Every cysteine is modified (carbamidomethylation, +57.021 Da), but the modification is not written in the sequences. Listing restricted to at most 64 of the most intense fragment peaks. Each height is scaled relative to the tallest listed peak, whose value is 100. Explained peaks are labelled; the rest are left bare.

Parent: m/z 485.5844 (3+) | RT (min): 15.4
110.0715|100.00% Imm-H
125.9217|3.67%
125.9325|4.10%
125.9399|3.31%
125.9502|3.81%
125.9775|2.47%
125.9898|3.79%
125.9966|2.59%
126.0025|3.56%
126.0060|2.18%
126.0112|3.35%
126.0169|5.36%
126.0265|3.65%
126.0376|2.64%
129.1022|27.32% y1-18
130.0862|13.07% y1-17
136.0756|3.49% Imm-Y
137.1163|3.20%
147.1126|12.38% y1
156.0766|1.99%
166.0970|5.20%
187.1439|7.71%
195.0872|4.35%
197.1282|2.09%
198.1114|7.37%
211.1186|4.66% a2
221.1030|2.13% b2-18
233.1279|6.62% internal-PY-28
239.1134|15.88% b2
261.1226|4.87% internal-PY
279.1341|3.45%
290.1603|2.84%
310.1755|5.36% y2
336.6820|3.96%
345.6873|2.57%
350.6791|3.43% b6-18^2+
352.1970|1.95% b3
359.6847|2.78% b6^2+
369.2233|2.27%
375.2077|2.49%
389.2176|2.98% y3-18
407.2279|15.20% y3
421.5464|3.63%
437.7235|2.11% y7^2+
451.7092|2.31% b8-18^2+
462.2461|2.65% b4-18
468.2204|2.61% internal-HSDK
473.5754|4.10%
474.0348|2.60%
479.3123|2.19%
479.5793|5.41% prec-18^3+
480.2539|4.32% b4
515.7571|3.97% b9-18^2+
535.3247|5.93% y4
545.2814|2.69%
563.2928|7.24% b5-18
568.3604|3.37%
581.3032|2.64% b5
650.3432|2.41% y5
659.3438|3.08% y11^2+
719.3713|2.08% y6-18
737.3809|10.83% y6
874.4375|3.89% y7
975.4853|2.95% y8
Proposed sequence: HTLQTHSDKPYK
Probability correct: 99%
Modified residues: none
Elemental formula: C64H99N19O20
Theoretical neutral mass: 1453.7314 Da
Backbone bonds with an ion: 11 of 11
Protein match: B-cell lymphoma 6 protein (BCL6, P41182)
Residues: 536-547
Species: Homo sapiens
Order not shown by the fragments: none

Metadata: The biological source of the sample is Homo sapiens. Conditions of this sample: strain: DG75; material: Burkitt lymphoma cells; extract: phosphotyrosine enrichment; method: Q Exactive LC-MS/MS. The proteins were cleaved with trypsin. Fragmented using HCD.